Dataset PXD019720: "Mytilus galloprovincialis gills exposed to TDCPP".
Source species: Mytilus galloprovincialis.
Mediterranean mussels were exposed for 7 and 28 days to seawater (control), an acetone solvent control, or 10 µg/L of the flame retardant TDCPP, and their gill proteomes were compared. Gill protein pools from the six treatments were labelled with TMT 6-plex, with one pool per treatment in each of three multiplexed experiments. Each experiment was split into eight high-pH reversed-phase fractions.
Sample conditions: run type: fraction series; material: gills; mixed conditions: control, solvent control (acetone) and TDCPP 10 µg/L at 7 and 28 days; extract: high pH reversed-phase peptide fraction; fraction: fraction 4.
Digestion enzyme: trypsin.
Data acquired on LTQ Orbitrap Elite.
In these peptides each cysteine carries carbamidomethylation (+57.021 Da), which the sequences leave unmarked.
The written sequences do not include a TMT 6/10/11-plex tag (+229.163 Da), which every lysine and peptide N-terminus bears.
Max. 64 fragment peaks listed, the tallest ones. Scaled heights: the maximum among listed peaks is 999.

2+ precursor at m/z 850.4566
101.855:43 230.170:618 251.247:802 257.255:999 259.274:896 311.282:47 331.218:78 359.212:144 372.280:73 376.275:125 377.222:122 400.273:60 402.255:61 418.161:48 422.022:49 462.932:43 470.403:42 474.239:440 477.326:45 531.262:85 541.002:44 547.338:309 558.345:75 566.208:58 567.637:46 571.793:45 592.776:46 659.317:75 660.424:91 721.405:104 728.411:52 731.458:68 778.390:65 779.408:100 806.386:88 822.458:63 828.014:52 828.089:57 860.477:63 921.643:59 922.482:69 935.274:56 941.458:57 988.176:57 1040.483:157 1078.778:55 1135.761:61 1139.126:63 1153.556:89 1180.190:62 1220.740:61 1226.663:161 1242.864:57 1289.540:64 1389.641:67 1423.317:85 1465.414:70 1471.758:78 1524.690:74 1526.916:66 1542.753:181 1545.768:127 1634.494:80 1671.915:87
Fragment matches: 376.275 = y1+ +K, 547.338 = y3+ +GN, 660.424 = y4+ +I, 731.458 = y5+ +A, 1226.663 = y9+, 359.212 = b1+ +E, 474.239 = b2+ +N(+0.98), 531.262 = b3+ +G, 659.317 = b4+ +Q, 806.386 = b5+ +F, 1040.483 = b7+ +YA, 1153.556 = b8+ +I, 331.218 = a1+, 778.390 = a5+, 230.170 = tag ion
Leading candidate: EN(+0.98)GQFYAIGNK
Est. probability: 99%
Modified residues: deamidation on N2
Elemental formula: C71[13C]8H120N16[15N]2O23
Precursor mass error: +0.2 ppm
Matched intensity: 31%
Measured neutral mass: 1698.899 Da